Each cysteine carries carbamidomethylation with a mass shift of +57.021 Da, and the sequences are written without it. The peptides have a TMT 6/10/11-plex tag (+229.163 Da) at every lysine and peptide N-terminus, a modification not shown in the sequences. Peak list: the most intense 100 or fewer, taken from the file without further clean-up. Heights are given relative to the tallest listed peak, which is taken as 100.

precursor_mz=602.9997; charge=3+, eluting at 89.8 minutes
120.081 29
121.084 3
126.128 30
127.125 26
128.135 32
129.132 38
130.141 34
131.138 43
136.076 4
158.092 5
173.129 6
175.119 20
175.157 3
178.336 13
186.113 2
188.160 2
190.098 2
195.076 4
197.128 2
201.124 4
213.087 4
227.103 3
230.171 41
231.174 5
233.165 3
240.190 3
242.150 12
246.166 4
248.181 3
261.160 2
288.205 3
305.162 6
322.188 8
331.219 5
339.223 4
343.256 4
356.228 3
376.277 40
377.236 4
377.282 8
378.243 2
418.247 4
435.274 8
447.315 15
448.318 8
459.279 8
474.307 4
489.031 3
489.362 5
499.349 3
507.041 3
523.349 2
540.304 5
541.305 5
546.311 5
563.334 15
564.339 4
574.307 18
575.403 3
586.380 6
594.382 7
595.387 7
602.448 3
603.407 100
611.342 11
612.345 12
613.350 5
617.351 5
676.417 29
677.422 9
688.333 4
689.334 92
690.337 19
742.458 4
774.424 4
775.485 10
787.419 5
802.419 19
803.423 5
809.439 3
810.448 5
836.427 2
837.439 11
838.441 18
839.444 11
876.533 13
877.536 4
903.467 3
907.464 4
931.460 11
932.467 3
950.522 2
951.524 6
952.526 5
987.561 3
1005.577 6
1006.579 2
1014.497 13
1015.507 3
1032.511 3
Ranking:
- TQDDIETVLQLFR 99%
Mods: only the fixed ones
Formula: C77[13C]4H132N19[15N]O26
Calculated monoisotopic mass: 1805.9726 Da
Cleavages seen: 12 of 12
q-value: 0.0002
Source protein: KN motif and ankyrin repeat domain-containing protein 2 (KANK2, Q63ZY3)
Location: 715-727
Measured neutral mass: 1805.977 Da
Residues the ladder does not order: none
Fragment assignments: F immonium = 120.081; F immonium isotope = 121.084; reporter ion = 126.128; reporter ion = 127.125; reporter ion = 128.135; reporter ion = 129.132; reporter ion = 130.141; reporter ion = 131.138; y1-NH3 = 158.092; internal TV-CO = 173.129; y1 = 175.119; internal TV = 201.124; tag ion = 230.171; tag ion isotope = 231.174; internal LF-CO = 233.165; internal LQ = 242.150; internal LF = 261.160; y2-NH3 = 305.162; y2 = 322.188; b1 = 331.219; y3-NH3 = 418.247; y3 = 435.274; b2 = 459.279; a3 = 546.311; y4 = 563.334; y4 isotope = 564.339; b3 = 574.307; y10 2+ = 617.351; y5 = 676.417; y5 isotope = 677.422; b4 = 689.334; b4 isotope = 690.337; a5 = 774.424; y6 = 775.485; b5 = 802.419; b5 isotope = 803.423; y7 = 876.533; y7 isotope = 877.536; a6 = 903.467; b6 = 931.460; b6 isotope = 932.467; y8-H2O = 987.561; y8 = 1005.577; y8 isotope = 1006.579; b7-H2O = 1014.497; b7-H2O isotope = 1015.507; b7 = 1032.511

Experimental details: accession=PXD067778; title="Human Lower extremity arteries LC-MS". Species of origin: Homo sapiens. Digestion: trypsin. Instrument: TripleTOF 5600, HCD.